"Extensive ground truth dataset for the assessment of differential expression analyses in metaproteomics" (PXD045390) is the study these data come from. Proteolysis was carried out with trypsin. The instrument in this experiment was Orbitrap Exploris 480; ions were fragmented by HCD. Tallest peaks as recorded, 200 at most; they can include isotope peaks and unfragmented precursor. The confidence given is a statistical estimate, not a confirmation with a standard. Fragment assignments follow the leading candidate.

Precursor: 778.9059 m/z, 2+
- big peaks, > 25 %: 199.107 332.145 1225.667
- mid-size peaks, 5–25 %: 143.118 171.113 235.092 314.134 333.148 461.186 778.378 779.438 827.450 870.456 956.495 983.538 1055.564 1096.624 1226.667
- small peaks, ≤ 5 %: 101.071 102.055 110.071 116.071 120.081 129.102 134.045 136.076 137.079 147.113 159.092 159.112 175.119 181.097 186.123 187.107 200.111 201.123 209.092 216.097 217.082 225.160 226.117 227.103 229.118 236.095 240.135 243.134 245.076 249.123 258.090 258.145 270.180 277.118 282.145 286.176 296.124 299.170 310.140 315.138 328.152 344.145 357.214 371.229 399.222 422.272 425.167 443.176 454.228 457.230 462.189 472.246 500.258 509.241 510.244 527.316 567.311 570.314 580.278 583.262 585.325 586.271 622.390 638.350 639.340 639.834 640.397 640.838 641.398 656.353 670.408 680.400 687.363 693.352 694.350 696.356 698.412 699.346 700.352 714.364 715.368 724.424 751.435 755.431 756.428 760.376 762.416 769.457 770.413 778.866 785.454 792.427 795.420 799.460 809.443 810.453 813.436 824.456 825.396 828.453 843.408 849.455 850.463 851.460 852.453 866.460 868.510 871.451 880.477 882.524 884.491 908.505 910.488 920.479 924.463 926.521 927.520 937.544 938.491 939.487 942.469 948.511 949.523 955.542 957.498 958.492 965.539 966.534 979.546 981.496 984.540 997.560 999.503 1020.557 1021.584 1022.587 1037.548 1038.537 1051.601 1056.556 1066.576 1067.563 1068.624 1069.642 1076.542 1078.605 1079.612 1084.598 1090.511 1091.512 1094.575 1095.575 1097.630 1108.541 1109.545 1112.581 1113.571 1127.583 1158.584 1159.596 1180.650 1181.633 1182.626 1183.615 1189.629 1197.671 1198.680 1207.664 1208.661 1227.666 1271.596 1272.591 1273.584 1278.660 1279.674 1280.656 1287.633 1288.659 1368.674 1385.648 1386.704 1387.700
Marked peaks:
imm. E: 102.055
y1: 134.045
a2: 143.118
b2: 171.113
int. PT-H2O: 181.097
int. PT: 199.107
int. PT 13C: 200.111
int. VE-CO: 201.123
int. EP-H2O: 209.092
y2-H2O: 217.082
int. EP: 227.103
int. VE: 229.118
y2: 235.092
y2 13C: 236.095
int. EK-H2O: 240.135
int. LE: 243.134
int. EK: 258.145
b3: 270.180
int. EPT-H2O: 310.140
y3-H2O: 314.134
y3-H2O 13C: 315.138
int. EPT: 328.152
y3: 332.145
y3 13C: 333.148
int. LDD: 344.145
int. VEK: 357.214
a4: 371.229
b4: 399.222
y4-H2O: 443.176
int. LDDL: 457.230
y4: 461.186
y4 13C: 462.189
b5: 527.316
b6-H2O: 622.390
b6: 640.397
b6 13C: 641.398
b7: 755.431
b7 13C: 756.428
b8: 870.456
a9: 955.542
b9-H2O: 965.539
b9-H2O 13C: 966.534
b9: 983.538
b9 13C: 984.540
a10: 1068.624
b10-H2O: 1078.605
b10-H2O 13C: 1079.612
b10: 1096.624
b10 13C: 1097.630
y10: 1158.584
y10 13C: 1159.596
a11: 1197.671
a11 13C: 1198.680
b11-H2O: 1207.664
b11-H2O 13C: 1208.661
b11: 1225.667
b11 13C: 1226.667
b11 13C2: 1227.666
y11: 1287.633
y12-H2O: 1368.674
y12: 1386.704
y12 13C: 1387.700
Leading candidate: AVVEKLDDLLEPTD
Probability correct: 99%
Mods: none | Monoisotopic mass: 1555.7981 Da | Precursor mass error: -0.6 ppm | Bond coverage: 12 of 13 | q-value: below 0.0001
Looks chimeric with: SVVYKEEEGSYLVGVLAGM[Oxidation]ASK/3 at m/z 778.06, with y1 147.113, b2 187.107, b3 286.176, y5 509.241, y6 580.278, y8 792.427, y10 948.511